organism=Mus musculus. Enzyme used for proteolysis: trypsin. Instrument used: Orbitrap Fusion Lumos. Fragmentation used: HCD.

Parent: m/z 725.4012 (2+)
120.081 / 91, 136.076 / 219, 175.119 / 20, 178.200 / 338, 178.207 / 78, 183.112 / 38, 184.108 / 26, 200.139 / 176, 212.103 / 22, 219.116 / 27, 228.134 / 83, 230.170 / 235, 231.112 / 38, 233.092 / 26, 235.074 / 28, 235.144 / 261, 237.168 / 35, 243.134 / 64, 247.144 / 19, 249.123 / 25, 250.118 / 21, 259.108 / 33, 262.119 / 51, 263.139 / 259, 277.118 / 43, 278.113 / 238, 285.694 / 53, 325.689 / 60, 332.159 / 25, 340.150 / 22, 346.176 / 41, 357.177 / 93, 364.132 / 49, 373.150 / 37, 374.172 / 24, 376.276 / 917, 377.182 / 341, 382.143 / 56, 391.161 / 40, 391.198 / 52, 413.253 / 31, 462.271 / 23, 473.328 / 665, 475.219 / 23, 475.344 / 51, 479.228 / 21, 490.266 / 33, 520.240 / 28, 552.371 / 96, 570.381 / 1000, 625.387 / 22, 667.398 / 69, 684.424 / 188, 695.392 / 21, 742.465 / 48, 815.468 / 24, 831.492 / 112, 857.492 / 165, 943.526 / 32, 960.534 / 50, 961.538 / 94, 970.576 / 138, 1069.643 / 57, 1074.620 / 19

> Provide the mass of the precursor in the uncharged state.
Applying (m/z − 1.00728) × 2 yields 1448.788 Da.

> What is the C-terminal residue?
Lysine (K).

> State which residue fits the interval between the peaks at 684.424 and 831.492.
A difference of 147.068 is observed; it matches phenylalanine (F), residue mass 147.068.

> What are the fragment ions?
y3 at 570.38, y1 at 376.28, y2 at 473.33, b3 at 377.18, a2 at 235.14, b2 at 263.14, YN internal at 278.11, whole tag at 230.17, imm Y at 136.08, y4 at 684.42, NI-CO internal at 200.14, y5 at 831.49, y3-H2O at 552.37, NIE internal at 357.18, imm F at 120.08, NI internal at 228.13, y4-NH3 at 667.40, IE internal at 243.13, YNI internal at 391.20, FN internal at 262.12, y6 at 960.53, EF internal at 277.12, EFN internal at 391.16, EFN-H2O internal at 373.15, EF-H2O internal at 259.11, b4 at 490.27, YNIE internal at 520.24, NP-CO internal at 184.11, EF-CO internal at 249.12, a4 at 462.27, NP internal at 212.10, YN-CO internal at 250.12

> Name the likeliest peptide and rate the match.
VYNIEFNPPK(tmt) (99%)

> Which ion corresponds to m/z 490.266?
m/z 490.266 is labelled b4, which refers to the first 4 residues (VYNI), charge 1+.

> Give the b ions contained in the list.
b2, b3 and b4.